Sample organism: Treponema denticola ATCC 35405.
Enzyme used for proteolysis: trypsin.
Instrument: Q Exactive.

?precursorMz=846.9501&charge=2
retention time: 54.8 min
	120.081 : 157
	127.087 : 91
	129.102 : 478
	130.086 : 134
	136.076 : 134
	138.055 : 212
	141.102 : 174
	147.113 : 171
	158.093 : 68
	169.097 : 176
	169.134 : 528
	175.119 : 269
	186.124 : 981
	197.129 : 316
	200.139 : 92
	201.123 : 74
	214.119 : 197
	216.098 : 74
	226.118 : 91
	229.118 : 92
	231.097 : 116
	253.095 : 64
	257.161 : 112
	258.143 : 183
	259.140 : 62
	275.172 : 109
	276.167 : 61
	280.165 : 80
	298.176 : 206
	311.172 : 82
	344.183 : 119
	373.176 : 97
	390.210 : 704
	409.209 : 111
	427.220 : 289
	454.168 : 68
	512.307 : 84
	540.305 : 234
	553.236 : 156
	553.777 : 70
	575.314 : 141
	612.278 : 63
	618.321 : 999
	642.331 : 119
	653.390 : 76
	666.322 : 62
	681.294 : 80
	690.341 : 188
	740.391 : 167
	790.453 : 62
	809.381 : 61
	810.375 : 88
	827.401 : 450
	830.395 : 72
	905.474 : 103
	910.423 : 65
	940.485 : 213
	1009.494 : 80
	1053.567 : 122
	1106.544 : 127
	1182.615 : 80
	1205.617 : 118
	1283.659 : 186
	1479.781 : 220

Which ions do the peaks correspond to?
y1 +K 147.113
y2 +Q 275.172
y5 +SNV 575.314
y6 +D 690.341
y7 +H 827.401
y8 +I 940.485
y9 +L 1053.567
y10 +E 1182.615
y11 +T 1283.659
y11^2+ 642.331
y13 +PV 1479.781
y13^2+ 740.391
b2 +NV 214.119
b3 +P 311.172
b11 1205.617
y1-H2O 129.102
y1-NH3 130.086
y2-H2O 257.161
y2-NH3 258.143
y7-NH3 810.375
a2 186.124
int PVT-H2O 280.165
int PVT 298.176
int TEL 344.183
int PVTE 427.220
int HDSN 454.168
int PVTEL 540.305
int PVTELI 653.390

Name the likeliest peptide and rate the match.
NVPVTELIHDSNVQK [99%]